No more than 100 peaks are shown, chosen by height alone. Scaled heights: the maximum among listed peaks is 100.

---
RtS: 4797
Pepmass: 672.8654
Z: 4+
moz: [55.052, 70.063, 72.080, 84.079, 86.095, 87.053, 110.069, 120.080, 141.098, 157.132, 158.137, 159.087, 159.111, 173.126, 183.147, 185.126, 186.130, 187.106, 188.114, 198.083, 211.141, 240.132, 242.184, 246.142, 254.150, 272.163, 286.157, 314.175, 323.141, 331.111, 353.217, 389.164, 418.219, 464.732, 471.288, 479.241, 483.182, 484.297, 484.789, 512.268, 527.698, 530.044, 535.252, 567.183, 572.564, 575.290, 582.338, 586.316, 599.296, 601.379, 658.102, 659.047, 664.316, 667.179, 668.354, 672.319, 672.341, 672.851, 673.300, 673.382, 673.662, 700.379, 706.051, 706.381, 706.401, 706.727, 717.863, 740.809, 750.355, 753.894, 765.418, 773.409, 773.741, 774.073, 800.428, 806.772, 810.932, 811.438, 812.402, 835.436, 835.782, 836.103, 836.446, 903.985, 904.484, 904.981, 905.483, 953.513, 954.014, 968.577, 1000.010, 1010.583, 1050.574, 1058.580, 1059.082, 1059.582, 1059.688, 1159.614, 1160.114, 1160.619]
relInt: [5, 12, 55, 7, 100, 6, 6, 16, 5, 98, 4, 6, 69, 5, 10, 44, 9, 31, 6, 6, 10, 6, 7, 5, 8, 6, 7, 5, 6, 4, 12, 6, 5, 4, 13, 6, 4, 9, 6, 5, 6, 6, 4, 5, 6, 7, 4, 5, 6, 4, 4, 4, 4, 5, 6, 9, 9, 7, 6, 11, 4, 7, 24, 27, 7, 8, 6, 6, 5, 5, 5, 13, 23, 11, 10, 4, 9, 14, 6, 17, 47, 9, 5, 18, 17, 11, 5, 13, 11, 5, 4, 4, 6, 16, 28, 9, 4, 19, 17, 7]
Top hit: AISVSDPIVSVNWLHENLKDPNLK
Conf.: fairly high, 90%
PTMs: none | Precursor mass error: +1.6 ppm | Matched intensity: 70% | Bond coverage: 10 of 23
Ions assigned: 86.095 immonium L/I, 157.132 a2, 159.111 int SV-CO, 72.080 immonium V, 185.126 b2, 187.106 int SV, 1059.082 y18(2+) M+1, 706.381 y18(3+) M+1, 706.051 y18(3+), 773.741 y20(3+) M+1, 1159.614 y20(2+), 903.985 y15(2+), 1160.114 y20(2+) M+1, 835.436 y22(3+), 904.484 y15(2+) M+1, 1058.580 y18(2+), 811.438 y13(2+) M+1, 953.513 y16(2+), 471.288 y4, 773.409 y20(3+), 353.217 b4-H2O, 70.063 immonium P, 954.014 y16(2+) M+1, 904.981 y15(2+) M+2, 774.073 y20(3+) M+2, 183.147 int PI-CO, 211.141 int PI, 1059.582 y18(2+) M+2, 810.932 y13(2+), 186.130 b2 M+1, 254.150 b3-H2O, 242.184 y2-H2O, 84.079 immonium K-NH3, 1160.619 y20(2+) M+2, 272.163 b3, 668.354 p-H2O(4+), 389.164 int SVSD, 1050.574 b11-H2O, 110.069 immonium H, 87.053 immonium N, 905.483 y15(2+) M+3, 753.894 y12(2+), 586.316 y5, 765.418 b8-H2O, 158.137 a2 M+1

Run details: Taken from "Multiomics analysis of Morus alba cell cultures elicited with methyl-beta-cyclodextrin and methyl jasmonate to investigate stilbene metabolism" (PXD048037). The sample comes from Morus alba. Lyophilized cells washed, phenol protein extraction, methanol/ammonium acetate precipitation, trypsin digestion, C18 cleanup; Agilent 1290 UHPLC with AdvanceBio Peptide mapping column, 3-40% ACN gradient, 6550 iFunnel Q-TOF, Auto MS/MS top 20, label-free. The sample: material: suspension culture cells; extract: total protein, phenol extraction, tryptic digest. The protein sample was treated with trypsin for digestion. How were the spectra acquired? On 6550 iFunnel Q-TOF LC/MS, using CID.